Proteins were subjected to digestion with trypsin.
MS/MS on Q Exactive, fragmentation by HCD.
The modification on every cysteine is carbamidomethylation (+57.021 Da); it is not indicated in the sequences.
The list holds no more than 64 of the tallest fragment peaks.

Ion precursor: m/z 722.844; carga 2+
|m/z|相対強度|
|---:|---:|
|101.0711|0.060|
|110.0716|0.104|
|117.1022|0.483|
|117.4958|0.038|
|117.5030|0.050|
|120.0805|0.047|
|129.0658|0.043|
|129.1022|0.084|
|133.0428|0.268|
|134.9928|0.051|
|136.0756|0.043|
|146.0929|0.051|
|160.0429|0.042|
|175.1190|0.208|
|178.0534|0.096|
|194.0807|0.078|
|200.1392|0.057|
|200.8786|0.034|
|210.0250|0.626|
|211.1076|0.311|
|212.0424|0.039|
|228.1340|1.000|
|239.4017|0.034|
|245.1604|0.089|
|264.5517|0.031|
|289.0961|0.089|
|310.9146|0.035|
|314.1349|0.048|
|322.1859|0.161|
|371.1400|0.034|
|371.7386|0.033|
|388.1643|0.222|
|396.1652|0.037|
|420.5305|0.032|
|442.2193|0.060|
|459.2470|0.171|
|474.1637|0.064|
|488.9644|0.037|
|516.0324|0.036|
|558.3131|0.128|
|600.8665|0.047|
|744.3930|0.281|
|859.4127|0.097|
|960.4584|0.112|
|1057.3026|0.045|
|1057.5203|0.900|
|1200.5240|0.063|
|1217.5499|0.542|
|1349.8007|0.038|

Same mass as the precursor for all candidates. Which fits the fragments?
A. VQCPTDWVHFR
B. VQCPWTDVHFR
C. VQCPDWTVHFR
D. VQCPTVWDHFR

A
b and y ions matched in the spectrum: 11 for A, 9 for B, 9 for C and 9 for D.

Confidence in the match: 0.99
Peak assignments:
| m/z | ion |
|---|---|
| 101.0711 | Q immonium |
| 110.0716 | H immonium |
| 120.0805 | F immonium |
| 133.0428 | C(cam) immonium |
| 175.1190 | y1 |
| 200.1392 | a2 |
| 211.1076 | b2-NH3 |
| 228.1340 | b2 |
| 289.0961 | int QC |
| 314.1349 | int PTD |
| 322.1859 | y2 |
| 371.1400 | b3-NH3 |
| 388.1643 | b3 |
| 442.2193 | y3-NH3 |
| 459.2470 | y3 |
| 474.1637 | int CPTD |
| 558.3131 | y4 |
| 744.3930 | y5 |
| 859.4127 | y6 |
| 960.4584 | y7 |
| 1057.5203 | y8 |
| 1200.5240 | y9-NH3 |
| 1217.5499 | y9 |